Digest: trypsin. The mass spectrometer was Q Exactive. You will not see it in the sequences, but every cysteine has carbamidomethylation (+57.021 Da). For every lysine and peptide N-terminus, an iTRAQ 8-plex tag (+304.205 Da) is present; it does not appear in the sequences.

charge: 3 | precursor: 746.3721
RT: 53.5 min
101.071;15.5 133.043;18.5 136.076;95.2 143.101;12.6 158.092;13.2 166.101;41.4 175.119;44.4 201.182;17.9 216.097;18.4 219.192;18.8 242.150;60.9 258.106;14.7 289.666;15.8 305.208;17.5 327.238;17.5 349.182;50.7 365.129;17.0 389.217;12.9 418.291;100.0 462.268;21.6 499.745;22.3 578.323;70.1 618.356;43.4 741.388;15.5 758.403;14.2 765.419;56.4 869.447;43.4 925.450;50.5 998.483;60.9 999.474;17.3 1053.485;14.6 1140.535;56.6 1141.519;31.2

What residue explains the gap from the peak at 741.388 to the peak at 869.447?
gap=128.059; residue=glutamine (Q); residue mass=128.059

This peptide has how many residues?
Number of residues: 16.

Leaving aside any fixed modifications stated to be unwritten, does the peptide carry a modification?
No, there is none to report.

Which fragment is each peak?
175.12 [y1+] | 349.18 [y3+] | 462.27 [y4+] | 618.36 [y6+] | 765.42 [y7+] | 925.45 [y8+] | 1140.54 [y10+] | 418.29 [b1+] | 578.32 [b2+] | 741.39 [b3+] | 869.45 [b4+] | 998.48 [b5+] | 158.09 [y1-NH3+] | 216.10 [SQ internal] | 258.11 [QE internal] | 101.07 [Q immonium] | 133.04 [C(cam) immonium] | 136.08 [Y immonium] | 305.21 [tag ion]

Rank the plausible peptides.
1. ICYQEVSQCFGVLSSR | confident

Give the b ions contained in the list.
b1, b2, b3, b4 and b5.

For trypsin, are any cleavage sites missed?
The peptide contains none.

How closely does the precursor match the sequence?
The theoretical value, m/z 746.3714, yields a relative error of +1.0 ppm.

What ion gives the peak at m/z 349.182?
The peak at m/z 349.182 comes from y3+, that is, the last 3 residues (SSR), charge 1+.